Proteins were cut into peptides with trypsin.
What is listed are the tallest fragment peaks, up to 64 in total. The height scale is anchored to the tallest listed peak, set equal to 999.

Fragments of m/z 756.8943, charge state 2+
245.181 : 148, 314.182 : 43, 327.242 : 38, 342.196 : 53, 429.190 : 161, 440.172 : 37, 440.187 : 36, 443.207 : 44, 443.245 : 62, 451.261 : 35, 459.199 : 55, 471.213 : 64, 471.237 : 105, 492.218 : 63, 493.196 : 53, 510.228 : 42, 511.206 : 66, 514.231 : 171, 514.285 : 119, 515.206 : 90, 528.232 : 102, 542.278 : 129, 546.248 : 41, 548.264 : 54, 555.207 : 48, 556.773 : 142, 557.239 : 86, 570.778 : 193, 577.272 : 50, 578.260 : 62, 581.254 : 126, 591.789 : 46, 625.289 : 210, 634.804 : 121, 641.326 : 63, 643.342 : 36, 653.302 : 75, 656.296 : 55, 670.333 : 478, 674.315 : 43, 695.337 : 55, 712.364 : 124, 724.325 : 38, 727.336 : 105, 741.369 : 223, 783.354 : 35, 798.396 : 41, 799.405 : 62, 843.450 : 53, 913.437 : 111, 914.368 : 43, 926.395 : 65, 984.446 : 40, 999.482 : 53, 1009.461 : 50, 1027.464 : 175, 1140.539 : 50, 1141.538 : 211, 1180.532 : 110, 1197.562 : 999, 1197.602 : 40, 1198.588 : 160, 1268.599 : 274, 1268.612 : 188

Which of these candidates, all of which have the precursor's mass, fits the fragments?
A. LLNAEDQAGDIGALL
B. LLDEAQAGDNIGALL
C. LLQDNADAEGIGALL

Choose B, LLDEAQAGDNIGALL. In terms of matched b and y ions, the counts are 4 for A, 12 for B and 4 for C.

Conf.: 99%
Assigned peaks: 245.181 -> y2 | 843.450 -> y9 | 342.196 -> b3 | 471.237 -> b4 | 542.278 -> b5 | 670.333 -> b6 | 741.369 -> b7 | 798.396 -> b8 | 913.437 -> b9 | 1027.464 -> b10 | 1140.539 -> b11 | 1197.562 -> b12 | 1268.612 -> b13 | 653.302 -> b6-NH3 | 1009.461 -> b10-H2O | 1180.532 -> b12-NH3 | 443.245 -> a4 | 514.285 -> a5